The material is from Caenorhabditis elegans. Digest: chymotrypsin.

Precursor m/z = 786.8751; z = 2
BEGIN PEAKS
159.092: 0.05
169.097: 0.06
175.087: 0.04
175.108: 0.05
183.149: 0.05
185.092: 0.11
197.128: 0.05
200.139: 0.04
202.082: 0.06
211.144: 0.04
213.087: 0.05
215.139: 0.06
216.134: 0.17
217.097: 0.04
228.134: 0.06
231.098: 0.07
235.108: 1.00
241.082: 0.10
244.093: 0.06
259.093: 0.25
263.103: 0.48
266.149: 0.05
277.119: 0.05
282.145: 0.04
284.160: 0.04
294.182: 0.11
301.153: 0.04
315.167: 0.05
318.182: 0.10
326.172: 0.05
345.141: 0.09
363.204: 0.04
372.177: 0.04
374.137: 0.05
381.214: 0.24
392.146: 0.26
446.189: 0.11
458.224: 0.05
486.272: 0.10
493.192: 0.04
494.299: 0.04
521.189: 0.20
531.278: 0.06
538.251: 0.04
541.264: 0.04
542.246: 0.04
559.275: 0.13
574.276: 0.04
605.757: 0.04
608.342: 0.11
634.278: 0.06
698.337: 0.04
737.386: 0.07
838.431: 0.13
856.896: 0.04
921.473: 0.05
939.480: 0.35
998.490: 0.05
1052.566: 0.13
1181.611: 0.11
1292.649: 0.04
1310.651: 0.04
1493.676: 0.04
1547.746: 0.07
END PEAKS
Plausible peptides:
* DFEEITTENISKF - almost certain
Calculated monoisotopic mass: 1571.7355 Da
Share of listed intensity explained: 76%
Backbone bonds with an ion: 10 of 12
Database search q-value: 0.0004
Observed mass: 1571.736 Da
Fragment assignments:
197.13 → int. IT-H2O
200.14 → int. NI-CO
213.09 → int. TE-H2O
215.14 → int. IT
216.13 → int. SK
228.13 → int. NI
231.10 → int. TE
235.11 → a2+
241.08 → int. EE-H2O
244.09 → int. EN
259.09 → int. EE
263.10 → b2+
277.12 → int. FE
294.18 → y2+
315.17 → int. NIS
345.14 → int. TEN
363.20 → y3-H2O+
372.18 → int. EEI
374.14 → b3-H2O+
381.21 → y3+
392.15 → b3+
446.19 → int. TTEN
458.22 → int. TENI
493.19 → a4+
494.30 → y4+
521.19 → b4+
608.34 → y5+
634.28 → b5+
737.39 → y6+
838.43 → y7+
921.47 → y8-H2O+
939.48 → y8+
1052.57 → y9+
1181.61 → y10+
1292.65 → y11-H2O+
1310.65 → y11+